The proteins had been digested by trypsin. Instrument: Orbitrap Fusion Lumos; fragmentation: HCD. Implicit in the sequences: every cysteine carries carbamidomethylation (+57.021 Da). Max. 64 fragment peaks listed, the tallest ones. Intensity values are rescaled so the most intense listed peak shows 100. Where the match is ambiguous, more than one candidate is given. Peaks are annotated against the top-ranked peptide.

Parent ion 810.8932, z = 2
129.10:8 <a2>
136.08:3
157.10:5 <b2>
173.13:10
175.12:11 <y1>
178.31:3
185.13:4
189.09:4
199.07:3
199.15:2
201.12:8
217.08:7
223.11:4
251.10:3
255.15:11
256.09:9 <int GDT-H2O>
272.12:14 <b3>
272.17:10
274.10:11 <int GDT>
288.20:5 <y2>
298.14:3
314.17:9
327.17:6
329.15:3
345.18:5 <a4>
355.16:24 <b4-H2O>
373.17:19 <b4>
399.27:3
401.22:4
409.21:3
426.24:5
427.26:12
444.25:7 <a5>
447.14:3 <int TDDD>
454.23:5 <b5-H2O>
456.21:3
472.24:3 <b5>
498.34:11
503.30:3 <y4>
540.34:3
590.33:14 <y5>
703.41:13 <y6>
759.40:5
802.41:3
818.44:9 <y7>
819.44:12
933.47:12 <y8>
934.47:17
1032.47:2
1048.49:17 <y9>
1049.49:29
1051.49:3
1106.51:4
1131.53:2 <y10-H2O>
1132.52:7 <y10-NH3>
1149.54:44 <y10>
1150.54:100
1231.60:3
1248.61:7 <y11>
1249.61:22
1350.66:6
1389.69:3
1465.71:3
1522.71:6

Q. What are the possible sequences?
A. VGDTVTDDDISNTIR, 99%